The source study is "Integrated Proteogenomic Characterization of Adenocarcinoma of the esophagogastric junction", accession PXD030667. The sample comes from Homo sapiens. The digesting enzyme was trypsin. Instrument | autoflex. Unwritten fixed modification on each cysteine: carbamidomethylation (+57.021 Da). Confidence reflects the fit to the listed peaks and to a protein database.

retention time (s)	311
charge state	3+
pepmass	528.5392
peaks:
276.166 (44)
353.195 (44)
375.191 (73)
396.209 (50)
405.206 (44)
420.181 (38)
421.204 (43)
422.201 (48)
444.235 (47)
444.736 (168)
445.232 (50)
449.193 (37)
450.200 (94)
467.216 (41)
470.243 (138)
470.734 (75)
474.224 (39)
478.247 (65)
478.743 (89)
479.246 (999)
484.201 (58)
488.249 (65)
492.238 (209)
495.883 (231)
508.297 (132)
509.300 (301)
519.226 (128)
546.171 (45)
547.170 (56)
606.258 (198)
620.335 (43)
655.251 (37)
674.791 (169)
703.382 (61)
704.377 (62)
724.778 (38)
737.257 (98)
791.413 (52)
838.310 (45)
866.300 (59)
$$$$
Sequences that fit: {"HHYDS[Phospho]DEKSETR": "99%"}
PTMs: phosphorylation on S5
Theoretical neutral mass: 1582.6049 Da
Mass error: -5.8 ppm
Bonds covered: 6 of 11
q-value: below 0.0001
Measured neutral mass: 1582.596 Da
Residues whose order the peaks leave open: Y3-D6, T11-R12
Fragment matches: 276.166: y2 | 405.206: y3 | 492.238: y4 | 620.335: y5 | 375.191: y6^2 | 655.251: y10^2 | 474.224: y4-H2O | 467.216: y8-H3PO4^2 | 606.258: y10-H3PO4^2 | 674.791: y11-H3PO4^2 | 420.181: b3-H2O | 737.257: b6-H3PO4 | 866.300: b7-H3PO4 | 495.883: parent-H3PO4^3